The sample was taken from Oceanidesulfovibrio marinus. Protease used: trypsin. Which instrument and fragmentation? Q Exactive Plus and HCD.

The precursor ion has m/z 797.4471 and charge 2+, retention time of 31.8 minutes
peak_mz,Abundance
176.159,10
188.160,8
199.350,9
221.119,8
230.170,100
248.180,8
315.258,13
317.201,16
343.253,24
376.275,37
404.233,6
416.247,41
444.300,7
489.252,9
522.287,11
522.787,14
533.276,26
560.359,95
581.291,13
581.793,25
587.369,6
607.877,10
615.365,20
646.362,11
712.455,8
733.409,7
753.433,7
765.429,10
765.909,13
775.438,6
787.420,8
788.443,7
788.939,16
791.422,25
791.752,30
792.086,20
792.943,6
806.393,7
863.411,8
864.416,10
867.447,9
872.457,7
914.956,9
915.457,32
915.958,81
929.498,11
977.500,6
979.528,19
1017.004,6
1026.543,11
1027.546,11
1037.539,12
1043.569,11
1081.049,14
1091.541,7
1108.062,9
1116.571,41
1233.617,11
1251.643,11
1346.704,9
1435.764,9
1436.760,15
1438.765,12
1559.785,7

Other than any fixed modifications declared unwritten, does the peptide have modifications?
Yes, the peptide bears a TMT 6/10/11-plex tag on the N-terminus and a TMT 6/10/11-plex tag on K10.

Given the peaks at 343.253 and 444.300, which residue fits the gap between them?
Subtraction gives 101.047, which matches the residue mass of threonine (T) (101.048).

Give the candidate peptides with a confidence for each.
(tmt)-ITGNPETFEK(tmt) [0.99]

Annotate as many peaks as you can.
whole tag at 230.170, a1 at 315.258, b1 at 343.253, y1 at 376.275, b2 at 444.300, a4 at 587.369, b4 at 615.365, y4 at 753.433, prec-H2O 2+ at 788.443, prec-NH3 2+ at 788.939, y6 at 979.528, y9 at 1251.643

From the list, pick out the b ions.
b1, b2 and b4.

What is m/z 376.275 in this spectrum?
The peak at m/z 376.275 is y1: the last residue (K), charge 1+.

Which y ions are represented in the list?
y1, y4, y6 and y9.